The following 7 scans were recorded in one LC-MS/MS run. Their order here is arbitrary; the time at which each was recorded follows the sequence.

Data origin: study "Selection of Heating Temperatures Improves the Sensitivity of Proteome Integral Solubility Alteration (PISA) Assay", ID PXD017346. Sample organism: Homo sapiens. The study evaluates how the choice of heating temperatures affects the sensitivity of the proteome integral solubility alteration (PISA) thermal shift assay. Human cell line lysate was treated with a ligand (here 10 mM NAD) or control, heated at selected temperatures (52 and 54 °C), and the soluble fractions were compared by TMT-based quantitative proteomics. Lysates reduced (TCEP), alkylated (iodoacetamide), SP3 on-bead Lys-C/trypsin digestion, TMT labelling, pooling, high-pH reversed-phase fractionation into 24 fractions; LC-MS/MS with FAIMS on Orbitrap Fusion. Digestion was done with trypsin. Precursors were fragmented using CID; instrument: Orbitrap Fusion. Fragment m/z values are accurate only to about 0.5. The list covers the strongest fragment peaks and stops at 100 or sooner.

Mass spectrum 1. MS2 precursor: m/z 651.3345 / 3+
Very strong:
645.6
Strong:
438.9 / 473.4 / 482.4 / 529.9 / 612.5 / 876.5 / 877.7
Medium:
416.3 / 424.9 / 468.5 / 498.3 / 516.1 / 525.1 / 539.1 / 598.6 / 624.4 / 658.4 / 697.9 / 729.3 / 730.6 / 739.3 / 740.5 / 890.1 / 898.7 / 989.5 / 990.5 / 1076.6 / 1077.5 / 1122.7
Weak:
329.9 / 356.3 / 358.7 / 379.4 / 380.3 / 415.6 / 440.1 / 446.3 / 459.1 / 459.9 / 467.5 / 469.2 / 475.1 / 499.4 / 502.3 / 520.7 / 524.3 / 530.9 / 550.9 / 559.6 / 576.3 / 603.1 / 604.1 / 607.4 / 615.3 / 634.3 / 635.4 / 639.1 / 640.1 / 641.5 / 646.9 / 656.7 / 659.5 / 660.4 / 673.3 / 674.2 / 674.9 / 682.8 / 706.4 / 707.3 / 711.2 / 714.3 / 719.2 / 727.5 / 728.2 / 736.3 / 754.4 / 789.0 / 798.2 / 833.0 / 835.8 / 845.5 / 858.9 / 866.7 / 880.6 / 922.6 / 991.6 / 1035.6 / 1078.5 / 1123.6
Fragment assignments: 498.3 (y4+) | 658.4 (y5+ +C[Carbamidomethyl]) | 729.3 (y6+ +A) | 876.5 (y7+ +F) | 989.5 (y8+ +I) | 607.4 (y10++ +HS) | 576.3 (b2+ +[TMT6plex]-C[Carbamidomethyl]W) | 739.3 (b3+ +Y) | 482.4 (b5++ +HS) | 612.5 (b7++ +IF) | 833.0 (b11++) | 438.9 (y7++ or b4++) | 529.9 (b6-H2O++ or y9-H2O++) | 539.1 (y9++ or b6++) | 1076.6 (y9+ or b6+) | 645.6 (precursor-H2O+++) | 499.4 (y4+ 13C) | 659.5 (y5+ 13C) | 740.5 (b3+ 13C)
ID: [TMT6plex]-C[Carbamidomethyl]WYHSIFAC[Carbamidomethyl]PILR
Estimated confidence: 99%
Runners-up: none
tR = 40.0 min

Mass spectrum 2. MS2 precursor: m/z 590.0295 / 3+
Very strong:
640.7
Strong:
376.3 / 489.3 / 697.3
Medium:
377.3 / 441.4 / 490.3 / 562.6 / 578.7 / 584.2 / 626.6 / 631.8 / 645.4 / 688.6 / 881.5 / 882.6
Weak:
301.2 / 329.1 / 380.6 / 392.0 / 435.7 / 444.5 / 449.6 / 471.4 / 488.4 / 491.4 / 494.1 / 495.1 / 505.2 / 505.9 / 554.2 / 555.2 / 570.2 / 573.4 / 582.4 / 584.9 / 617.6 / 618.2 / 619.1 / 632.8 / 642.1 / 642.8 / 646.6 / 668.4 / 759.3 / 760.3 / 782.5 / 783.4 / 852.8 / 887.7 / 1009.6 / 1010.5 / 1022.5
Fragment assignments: 376.3 (y1+ +K[TMT6plex]) | 489.3 (y2+ +L) | 645.4 (y4+ +GV) | 759.3 (y5+ +N) | 444.5 (y6++ +Q) | 782.5 (b5+) | 881.5 (b6+ +V) | 441.4 (b6++) | 1009.6 (b7+ +Q) | 562.6 (b8++ +N) | 640.7 (b10++ +GV) | 697.3 (b11++ +L) | 631.8 (b10-H2O++ or b10-NH3++) | 584.2 (precursor-H2O+++) | 377.3 (y1+ 13C) | 490.3 (y2+ 13C) | 1010.5 (b7+ 13C)
ID: [TMT6plex]-VPELNVQNGVLK[TMT6plex]
Estimated confidence: 99%
Runners-up: none
tR = 32.2 min

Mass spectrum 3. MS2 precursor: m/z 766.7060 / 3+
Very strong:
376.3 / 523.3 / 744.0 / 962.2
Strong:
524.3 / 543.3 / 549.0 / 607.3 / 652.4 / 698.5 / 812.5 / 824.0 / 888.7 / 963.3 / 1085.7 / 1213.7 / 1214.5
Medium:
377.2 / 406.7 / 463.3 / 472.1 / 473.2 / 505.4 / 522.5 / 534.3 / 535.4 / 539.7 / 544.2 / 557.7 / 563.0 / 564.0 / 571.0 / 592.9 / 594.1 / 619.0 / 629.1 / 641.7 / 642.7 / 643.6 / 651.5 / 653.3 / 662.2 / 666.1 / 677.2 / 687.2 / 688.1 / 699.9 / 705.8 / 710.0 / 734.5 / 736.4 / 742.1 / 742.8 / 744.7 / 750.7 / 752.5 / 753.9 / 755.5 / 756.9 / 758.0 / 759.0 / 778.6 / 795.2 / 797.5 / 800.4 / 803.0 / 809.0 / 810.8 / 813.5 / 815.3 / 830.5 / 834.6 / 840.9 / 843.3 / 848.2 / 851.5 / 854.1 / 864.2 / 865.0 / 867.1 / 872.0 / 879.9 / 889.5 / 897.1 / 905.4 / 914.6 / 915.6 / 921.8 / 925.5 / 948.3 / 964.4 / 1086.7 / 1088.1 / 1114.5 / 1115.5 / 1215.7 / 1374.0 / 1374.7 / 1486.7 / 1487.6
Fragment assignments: 376.3 (y1+ +K[TMT6plex]) | 523.3 (y2+ +F) | 652.4 (y3+ +E) | 812.5 (y4+ +C[Carbamidomethyl]) | 406.7 (y4++) | 925.5 (y5+ +L) | 463.3 (y5++) | 1085.7 (y6+ +C[Carbamidomethyl]) | 543.3 (y6++) | 592.9 (y7++ +V) | 750.7 (y10++ +DSL) | 830.5 (y11++ +C[Carbamidomethyl]) | 914.6 (b5+) | 1114.5 (b7+ +SL) | 557.7 (b7++) | 1213.7 (b8+ +V) | 607.3 (b8++) | 1486.7 (b10+ +C[Carbamidomethyl]L) | 744.0 (b10++) | 824.0 (b11++ +C[Carbamidomethyl]) | 888.7 (b12++ +E) | 962.2 (b13++ +F) | 505.4 (y2-H2O+) | 549.0 (b7-H2O++) | 653.3 (y3+ 13C) | 813.5 (y4+ 13C) | 915.6 (b5+ 13C) | 1086.7 (y6+ 13C) | 1115.5 (b7+ 13C) | 1214.5 (b8+ 13C) | 1487.6 (b10+ 13C)
ID: [TMT6plex]-FFDC[Carbamidomethyl]DSLVC[Carbamidomethyl]LC[Carbamidomethyl]EFK[TMT6plex]
Estimated confidence: 99%
Runners-up: none
tR = 58.5 min

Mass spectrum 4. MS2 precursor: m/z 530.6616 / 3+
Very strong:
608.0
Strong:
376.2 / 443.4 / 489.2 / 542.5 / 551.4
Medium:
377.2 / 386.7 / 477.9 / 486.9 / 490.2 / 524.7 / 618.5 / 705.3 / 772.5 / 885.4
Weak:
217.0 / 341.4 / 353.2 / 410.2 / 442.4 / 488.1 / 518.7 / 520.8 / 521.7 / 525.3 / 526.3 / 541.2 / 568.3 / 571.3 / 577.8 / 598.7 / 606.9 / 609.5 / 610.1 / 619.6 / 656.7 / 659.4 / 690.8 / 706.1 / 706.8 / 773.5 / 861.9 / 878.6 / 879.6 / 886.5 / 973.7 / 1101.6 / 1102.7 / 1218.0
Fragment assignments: 376.2 (y1+ +K[TMT6plex]) | 489.2 (y2+ +L) | 618.5 (y3+ +E) | 705.3 (y4+ +S) | 353.2 (y4++) | 410.2 (y5++ +L) | 772.5 (b5+) | 386.7 (b5++) | 885.4 (b6+ +L) | 443.4 (b6++) | 486.9 (b7++ +S) | 1101.6 (b8+ +E) | 551.4 (b8++) | 608.0 (b9++ +L) | 477.9 (b7-H2O++) | 542.5 (b8-H2O++) | 524.7 (precursor-H2O+++) | 377.2 (y1+ 13C) | 490.2 (y2+ 13C) | 619.6 (y3+ 13C) | 706.1 (y4+ 13C) | 773.5 (b5+ 13C) | 886.5 (b6+ 13C) | 1102.7 (b8+ 13C)
ID: [TMT6plex]-VLGC[Carbamidomethyl]ILSELK[TMT6plex]
Estimated confidence: 99%
Runners-up: none
tR = 60.4 min

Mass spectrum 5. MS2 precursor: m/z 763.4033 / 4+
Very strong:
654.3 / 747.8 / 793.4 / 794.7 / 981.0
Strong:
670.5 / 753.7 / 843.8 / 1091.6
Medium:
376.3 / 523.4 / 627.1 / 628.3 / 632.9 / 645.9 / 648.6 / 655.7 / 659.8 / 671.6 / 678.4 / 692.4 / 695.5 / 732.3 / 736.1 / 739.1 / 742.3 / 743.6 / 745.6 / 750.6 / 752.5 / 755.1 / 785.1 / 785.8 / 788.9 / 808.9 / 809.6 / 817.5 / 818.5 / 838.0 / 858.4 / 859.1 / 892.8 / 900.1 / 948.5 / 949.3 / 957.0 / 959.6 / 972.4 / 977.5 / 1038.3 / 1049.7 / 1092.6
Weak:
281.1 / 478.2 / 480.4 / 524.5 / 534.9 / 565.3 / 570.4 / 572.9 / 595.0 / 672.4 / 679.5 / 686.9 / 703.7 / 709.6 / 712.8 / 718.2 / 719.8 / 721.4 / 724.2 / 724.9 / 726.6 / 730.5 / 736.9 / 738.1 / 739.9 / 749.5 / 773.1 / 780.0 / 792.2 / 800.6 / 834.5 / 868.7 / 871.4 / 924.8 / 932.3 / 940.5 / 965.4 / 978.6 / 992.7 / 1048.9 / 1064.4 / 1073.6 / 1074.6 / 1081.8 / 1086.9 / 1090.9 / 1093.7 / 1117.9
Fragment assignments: 376.3 (y1+ +K[TMT6plex]) | 523.4 (y2+ +F) | 670.5 (y3+ +F) | 817.5 (y4+ +F) | 695.5 (y9++) | 752.5 (y10++ +N) | 858.4 (y12++ +VL) | 654.3 (y14+++ +PM[Oxidation]) | 692.4 (y15+++ +N) | 753.7 (y17+++ +PS) | 565.3 (b3+ +[TMT6plex]-AYT) | 678.4 (b4+ +I) | 793.4 (b5+ +D) | 977.5 (b7+ +PS) | 1091.6 (b8+ +N) | 745.6 (b18+++) | 794.7 (b19+++ +F) | 843.8 (b20+++ +F) | 892.8 (b21+++ +F) | 959.6 (b7-H2O+) | 1073.6 (b8-H2O+) | 524.5 (y2+ 13C) | 671.6 (y3+ 13C) | 679.5 (b4+ 13C) | 818.5 (y4+ 13C) | 978.6 (b7+ 13C) | 1092.6 (b8+ 13C)
ID: [TMT6plex]-AYTIDPSNPM[Oxidation]VLNHLANHFFFK[TMT6plex]
Estimated confidence: 99%
Runners-up: none
tR = 51.3 min

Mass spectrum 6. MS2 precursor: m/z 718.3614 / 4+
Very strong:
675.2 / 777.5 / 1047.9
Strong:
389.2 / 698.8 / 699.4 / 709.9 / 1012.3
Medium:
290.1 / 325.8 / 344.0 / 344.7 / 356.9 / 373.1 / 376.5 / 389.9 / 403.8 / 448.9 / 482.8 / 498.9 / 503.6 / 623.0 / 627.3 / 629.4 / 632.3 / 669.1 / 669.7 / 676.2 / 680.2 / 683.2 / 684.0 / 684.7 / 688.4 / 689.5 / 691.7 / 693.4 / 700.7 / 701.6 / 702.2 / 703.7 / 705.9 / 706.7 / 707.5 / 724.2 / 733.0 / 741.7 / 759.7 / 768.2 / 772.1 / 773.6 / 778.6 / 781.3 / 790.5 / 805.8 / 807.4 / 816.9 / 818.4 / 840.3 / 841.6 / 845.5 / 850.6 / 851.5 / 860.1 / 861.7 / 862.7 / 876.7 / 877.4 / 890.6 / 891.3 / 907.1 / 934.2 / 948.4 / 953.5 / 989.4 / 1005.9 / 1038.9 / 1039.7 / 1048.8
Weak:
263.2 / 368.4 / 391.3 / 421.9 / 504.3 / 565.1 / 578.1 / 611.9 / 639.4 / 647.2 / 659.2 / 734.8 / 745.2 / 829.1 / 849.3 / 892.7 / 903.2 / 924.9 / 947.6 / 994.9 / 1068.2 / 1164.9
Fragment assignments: 680.2 (y5+) | 777.5 (y6+ +P) | 389.2 (y6++) | 860.1 (y14++) | 689.5 (y17+++ +AEF) | 816.9 (b12++) | 890.6 (b13++ +F) | 947.6 (b14++ +N) | 1012.3 (b15++ +E) | 1047.9 (b16++ +A) | 688.4 (y11++ or b4-H2O+) | 778.6 (y6+ 13C)
ID: [TMT6plex]-DITFVAEFLTEHFNEAPDLYNR
Estimated confidence: 98%
Runners-up: none
tR = 74.2 min

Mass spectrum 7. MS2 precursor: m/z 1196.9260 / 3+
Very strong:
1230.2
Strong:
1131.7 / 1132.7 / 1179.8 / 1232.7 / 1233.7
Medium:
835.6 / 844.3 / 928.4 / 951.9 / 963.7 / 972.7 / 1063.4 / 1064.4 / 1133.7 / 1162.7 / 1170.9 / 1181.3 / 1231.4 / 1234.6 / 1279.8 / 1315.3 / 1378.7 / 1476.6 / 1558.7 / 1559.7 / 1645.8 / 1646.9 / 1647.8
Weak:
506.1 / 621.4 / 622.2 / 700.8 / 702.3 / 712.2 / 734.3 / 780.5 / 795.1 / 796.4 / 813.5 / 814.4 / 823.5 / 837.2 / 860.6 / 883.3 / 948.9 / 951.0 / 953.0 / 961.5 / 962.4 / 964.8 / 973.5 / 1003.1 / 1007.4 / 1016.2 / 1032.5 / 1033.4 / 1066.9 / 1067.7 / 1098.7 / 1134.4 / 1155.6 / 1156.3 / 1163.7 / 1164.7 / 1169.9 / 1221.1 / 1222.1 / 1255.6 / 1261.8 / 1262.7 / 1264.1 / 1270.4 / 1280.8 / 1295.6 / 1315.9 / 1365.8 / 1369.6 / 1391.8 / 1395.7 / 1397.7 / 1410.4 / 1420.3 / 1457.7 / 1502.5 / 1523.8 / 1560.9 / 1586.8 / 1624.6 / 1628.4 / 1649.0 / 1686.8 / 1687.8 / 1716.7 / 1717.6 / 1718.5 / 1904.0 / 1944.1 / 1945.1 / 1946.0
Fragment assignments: 506.1 (y4+) | 621.4 (y5+ +D) | 734.3 (y6+ +L) | 835.6 (y7+ +T) | 1063.4 (y9+ +DL) | 1162.7 (y10+ +V) | 1261.8 (y11+ +V) | 1558.7 (y14+ +PAE) | 1645.8 (y15+ +S) | 823.5 (y15++) | 860.6 (b5+) | 961.5 (b6+ +T) | 1032.5 (b7+ +A) | 1131.7 (b8+ +V) | 1232.7 (b9+ +T) | 1457.7 (b11+ +PQ) | 1686.8 (b13+ +QT) | 1944.1 (b15+ +WA) | 972.7 (b15++) | 1016.2 (b16++ +S) | 1064.4 (b17++ +P) | 1164.7 (b19++ +AE) | 1132.7 (b8+ 13C) | 1163.7 (y10+ 13C) | 1233.7 (b9+ 13C) | 1262.7 (y11+ 13C) | 1646.9 (y15+ 13C) | 1687.8 (b13+ 13C) | 1945.1 (b15+ 13C)
ID: [TMT6plex]-QTQSWTAVTPQQTWASPAEVVDLTLDEDSR
Estimated confidence: 99%
Runners-up: none
tR = 59.2 min